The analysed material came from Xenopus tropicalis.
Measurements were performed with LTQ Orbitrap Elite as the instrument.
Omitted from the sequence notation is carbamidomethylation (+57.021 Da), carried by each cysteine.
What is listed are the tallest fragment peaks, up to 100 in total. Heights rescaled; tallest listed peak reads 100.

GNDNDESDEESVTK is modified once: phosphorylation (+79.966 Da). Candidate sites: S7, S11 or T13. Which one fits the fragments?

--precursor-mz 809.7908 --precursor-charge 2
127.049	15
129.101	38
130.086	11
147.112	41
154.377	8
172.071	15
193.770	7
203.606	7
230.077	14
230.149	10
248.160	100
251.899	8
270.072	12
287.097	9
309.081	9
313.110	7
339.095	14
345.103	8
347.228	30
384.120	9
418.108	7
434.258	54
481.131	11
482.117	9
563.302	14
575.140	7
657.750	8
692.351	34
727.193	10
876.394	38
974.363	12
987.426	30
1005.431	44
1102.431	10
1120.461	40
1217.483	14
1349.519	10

Localized to S7: GNDNDES[Phospho]DEESVTK. The site that agrees with y4 at 434.258, y5 at 563.302 and y6 at 692.351 is S7 and not S11. A fit to y2 at 248.160, y4 at 434.258 and y6 at 692.351 is obtained with S7 and not with T13.

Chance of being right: 99%
Peaks accounted for:
- 129.101: y1-H2O
- 130.086: y1-NH3
- 147.112: y1
- 172.071: b2
- 230.077: internal-ND
- 230.149: y2-H2O
- 248.160: y2
- 270.072: b3-NH3
- 287.097: b3
- 345.103: internal-DND
- 347.228: y3
- 434.258: y4
- 563.302: y5
- 692.351: y6
- 876.394: y8-H3PO4
- 974.363: y8
- 1005.431: y9-H3PO4
- 1120.461: y10-H3PO4
- 1349.519: y12-H3PO4